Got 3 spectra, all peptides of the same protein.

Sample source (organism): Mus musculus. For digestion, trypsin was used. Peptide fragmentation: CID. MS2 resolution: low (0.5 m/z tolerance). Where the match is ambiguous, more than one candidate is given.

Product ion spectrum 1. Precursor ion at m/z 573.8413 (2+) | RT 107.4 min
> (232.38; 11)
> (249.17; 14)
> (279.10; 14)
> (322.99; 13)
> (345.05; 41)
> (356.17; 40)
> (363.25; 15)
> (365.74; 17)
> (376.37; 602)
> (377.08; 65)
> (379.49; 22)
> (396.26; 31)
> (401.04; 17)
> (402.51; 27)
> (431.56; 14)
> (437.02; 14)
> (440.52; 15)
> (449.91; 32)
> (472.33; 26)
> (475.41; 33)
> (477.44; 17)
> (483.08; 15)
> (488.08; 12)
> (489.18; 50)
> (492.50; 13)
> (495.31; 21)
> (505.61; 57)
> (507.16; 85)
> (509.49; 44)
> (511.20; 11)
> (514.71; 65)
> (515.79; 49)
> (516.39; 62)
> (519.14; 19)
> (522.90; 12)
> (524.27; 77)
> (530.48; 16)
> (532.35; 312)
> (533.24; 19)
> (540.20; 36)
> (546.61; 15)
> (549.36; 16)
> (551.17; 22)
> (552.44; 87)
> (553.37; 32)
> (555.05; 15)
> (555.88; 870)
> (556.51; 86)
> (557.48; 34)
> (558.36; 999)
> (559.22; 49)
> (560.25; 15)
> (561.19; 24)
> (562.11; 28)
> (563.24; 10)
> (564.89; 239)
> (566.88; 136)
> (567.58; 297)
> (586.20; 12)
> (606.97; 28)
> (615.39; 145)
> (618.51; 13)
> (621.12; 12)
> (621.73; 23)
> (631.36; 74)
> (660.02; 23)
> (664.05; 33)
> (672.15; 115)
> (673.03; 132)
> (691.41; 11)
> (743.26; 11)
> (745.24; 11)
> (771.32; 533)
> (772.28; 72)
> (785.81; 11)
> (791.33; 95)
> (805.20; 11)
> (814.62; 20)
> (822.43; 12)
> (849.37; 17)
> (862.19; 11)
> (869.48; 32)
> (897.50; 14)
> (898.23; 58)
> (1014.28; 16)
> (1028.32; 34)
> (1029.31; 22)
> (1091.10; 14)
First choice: (+42.01)-SLLC(+57.02)VGVK(+229.16)
Match probability: 0.95
What each peak is:
376.37  y1
771.32  b7
532.35  y3
564.89  parent-H2O++
615.39  b5
672.15  b6
791.33  y5
631.36  y4
772.28  b7 isotope
509.49  y7++
356.17  b3
475.41  y2
396.26  y5++
533.24  y3 isotope

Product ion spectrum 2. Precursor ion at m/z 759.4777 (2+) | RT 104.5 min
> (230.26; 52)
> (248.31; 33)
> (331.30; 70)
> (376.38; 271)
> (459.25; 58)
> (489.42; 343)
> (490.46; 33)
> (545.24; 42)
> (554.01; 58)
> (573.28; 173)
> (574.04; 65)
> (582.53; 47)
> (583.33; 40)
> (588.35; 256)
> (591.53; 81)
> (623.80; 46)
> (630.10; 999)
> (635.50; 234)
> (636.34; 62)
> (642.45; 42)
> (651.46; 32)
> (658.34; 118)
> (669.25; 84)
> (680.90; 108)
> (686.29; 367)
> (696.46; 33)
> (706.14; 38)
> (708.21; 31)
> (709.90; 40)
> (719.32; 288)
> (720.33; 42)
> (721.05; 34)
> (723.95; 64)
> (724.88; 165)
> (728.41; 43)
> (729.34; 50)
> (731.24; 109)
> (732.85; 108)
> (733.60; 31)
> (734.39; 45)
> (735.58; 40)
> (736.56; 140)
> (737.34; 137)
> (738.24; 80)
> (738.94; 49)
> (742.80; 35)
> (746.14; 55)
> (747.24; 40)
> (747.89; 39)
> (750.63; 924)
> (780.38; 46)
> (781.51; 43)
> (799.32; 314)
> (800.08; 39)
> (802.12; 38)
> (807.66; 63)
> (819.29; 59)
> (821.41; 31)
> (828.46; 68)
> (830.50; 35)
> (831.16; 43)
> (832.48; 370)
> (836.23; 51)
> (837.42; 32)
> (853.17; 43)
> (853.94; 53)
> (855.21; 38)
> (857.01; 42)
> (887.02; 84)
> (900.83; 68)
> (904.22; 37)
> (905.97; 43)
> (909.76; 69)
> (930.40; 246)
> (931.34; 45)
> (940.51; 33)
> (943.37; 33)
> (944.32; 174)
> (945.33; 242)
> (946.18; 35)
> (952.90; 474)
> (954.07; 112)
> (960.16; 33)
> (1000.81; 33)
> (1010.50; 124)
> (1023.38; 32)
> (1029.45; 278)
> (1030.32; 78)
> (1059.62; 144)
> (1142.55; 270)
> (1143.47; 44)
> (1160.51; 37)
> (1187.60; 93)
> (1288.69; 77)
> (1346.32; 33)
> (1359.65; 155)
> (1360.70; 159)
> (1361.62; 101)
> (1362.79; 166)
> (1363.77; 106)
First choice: (+229.16)-TQNIIMVLK(+229.16)
Match probability: 0.99
What each peak is:
750.63  parent-H2O++
832.48  y5
686.29  b4
489.42  y2
799.32  b5
719.32  y4
1029.45  b7
1142.55  b8
588.35  y3
930.40  b6
573.28  b3
1059.62  y7
658.34  a4
1187.60  y8
669.25  b4-NH3
1030.32  b7 isotope
459.25  b2
931.34  b6 isotope
1143.47  b8 isotope
720.33  y4 isotope
545.24  a3
490.46  y2 isotope

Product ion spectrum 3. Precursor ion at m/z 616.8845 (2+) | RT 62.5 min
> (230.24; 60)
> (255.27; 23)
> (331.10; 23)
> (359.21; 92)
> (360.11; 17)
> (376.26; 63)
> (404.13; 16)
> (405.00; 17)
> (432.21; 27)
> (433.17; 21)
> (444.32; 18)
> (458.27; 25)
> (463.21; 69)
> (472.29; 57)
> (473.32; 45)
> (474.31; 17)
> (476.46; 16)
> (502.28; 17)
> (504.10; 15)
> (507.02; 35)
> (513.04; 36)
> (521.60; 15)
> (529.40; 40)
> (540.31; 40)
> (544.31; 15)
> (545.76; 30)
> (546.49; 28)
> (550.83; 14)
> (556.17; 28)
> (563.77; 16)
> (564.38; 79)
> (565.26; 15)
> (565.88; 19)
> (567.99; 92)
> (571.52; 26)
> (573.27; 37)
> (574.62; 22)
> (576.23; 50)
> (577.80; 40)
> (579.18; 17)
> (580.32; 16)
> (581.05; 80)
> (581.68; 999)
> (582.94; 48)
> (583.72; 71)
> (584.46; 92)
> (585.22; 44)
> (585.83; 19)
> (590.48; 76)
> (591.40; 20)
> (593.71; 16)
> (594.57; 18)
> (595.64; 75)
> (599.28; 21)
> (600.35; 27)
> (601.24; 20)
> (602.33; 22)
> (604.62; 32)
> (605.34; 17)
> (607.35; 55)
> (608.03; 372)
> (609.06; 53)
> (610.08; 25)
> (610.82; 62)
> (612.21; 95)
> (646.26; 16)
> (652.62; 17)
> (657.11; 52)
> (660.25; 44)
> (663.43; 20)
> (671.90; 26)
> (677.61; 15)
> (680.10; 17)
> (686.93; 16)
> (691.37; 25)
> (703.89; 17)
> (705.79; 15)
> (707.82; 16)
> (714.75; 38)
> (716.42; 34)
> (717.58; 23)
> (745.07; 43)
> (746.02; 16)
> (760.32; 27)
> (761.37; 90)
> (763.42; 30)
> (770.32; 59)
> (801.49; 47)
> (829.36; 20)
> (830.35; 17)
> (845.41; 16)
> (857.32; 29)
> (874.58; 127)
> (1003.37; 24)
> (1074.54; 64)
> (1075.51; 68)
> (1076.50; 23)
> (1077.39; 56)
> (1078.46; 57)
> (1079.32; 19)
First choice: (+229.16)-ELGQLSK(+229.16)
Match probability: 0.95
What each peak is:
608.03  parent-H2O++
874.58  y6
359.21  b1
761.37  y5
463.21  y2
376.26  y1
472.29  b2
529.40  b3
360.11  b1 isotope

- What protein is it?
  Protein unc-13 homolog A (Unc13a, Q4KUS2).